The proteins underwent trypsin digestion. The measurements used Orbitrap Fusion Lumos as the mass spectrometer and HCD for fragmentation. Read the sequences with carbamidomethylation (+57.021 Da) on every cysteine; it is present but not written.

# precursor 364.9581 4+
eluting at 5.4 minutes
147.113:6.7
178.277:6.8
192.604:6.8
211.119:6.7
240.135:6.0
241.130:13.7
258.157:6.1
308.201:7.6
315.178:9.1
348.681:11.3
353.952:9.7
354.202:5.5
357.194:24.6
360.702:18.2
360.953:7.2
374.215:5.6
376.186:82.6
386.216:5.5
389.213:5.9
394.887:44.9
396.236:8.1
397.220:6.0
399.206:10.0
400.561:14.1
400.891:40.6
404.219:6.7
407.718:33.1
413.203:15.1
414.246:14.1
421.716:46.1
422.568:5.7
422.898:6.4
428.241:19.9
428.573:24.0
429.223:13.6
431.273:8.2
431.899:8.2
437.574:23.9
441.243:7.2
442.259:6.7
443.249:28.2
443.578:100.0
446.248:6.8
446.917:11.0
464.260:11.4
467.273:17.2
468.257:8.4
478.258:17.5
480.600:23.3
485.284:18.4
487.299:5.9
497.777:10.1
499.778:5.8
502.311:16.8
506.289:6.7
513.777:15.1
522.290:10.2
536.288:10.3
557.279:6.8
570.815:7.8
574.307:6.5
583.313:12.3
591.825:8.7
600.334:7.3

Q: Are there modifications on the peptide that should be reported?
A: No, nothing to report.

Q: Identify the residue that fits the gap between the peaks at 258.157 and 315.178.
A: Difference 57.021, in line with glycine (G) (residue mass 57.021).

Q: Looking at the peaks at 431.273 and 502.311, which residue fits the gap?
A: A gap of 71.038 fits alanine (A), residue mass 71.037.

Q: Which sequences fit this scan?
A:
* TRGNQRELARQK (99%)

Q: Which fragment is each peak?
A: y1 (147.113); b2-NH3 (241.130); b2 (258.157); y5²⁺ (308.201); b3 (315.178); b6-NH3²⁺ (348.681); b6²⁺ (357.194); prec-NH3⁴⁺ (360.702); prec-NH3⁴⁺ iso1 (360.953); b10³⁺ (394.887); y10³⁺ (400.561); b7-NH3²⁺ (413.203); y3-NH3 (414.246); b7²⁺ (421.716); b4 (429.223); y3 (431.273); b11³⁺ (437.574); y7-NH3²⁺ (442.259); b8²⁺ (478.258); y4-NH3 (485.284); y4 (502.311); y8-NH3²⁺ (506.289); b9²⁺ (513.777); b5 (557.279); b10-NH3²⁺ (583.313); b10²⁺ (591.825); y10²⁺ (600.334)

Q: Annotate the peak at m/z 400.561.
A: It is y10³⁺ at m/z 400.561: the last 10 residues (GNQRELARQK), charge 3+.

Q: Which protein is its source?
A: Small EDRK-rich factor 2 (SERF2, P84101, Homo sapiens), residues 2 to 13; it is shared, with other genes numbering 1.